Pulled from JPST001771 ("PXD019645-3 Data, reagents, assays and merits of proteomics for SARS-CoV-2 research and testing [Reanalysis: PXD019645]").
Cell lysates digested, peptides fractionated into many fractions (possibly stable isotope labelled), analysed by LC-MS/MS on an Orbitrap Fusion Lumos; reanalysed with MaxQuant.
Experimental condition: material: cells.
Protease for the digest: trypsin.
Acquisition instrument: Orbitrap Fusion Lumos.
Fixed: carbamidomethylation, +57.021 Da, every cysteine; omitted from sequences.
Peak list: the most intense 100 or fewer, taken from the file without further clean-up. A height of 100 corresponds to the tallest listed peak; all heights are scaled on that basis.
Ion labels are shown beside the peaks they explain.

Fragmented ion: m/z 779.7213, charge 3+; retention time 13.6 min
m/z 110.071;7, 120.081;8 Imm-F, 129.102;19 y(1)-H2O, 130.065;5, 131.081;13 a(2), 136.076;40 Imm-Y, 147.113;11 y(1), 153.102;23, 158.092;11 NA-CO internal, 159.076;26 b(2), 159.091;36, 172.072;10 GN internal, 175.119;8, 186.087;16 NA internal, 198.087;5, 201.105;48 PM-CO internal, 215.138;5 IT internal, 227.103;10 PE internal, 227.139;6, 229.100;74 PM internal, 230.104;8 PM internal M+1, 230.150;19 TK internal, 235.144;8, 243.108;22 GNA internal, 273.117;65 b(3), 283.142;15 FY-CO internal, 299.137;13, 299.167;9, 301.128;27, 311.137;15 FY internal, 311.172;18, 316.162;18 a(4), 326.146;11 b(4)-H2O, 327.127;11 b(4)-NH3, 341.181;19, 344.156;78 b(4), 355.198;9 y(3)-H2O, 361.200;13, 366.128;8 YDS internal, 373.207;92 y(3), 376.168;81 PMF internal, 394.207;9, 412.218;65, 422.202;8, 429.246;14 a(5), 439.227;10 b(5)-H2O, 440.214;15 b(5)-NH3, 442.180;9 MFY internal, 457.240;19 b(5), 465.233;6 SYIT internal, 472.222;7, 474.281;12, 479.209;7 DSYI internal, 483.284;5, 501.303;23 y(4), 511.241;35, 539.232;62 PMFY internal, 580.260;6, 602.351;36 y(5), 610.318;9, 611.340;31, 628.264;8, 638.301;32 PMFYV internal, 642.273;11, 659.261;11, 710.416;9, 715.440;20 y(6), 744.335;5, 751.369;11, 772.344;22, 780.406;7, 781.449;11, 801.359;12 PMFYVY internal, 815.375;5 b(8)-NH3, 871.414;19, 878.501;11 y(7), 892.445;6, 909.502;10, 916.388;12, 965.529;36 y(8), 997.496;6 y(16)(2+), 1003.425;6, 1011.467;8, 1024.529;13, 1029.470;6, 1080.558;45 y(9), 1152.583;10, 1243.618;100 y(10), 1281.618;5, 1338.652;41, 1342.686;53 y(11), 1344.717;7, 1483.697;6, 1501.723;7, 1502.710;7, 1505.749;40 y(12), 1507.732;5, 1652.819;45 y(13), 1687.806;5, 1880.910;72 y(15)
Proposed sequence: TGNALPMFYVYDSYITKPEK
Assignment confidence: secure, 99%
Next best: none close
Chemical formula: C109H161N23O32S
Theoretical neutral mass: 2336.1399 Da
Error: +0.9 ppm
Backbone bonds with an ion: 16 of 19
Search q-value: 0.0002
Order not shown by the fragments: T1-G2, P6-M7, P18-E19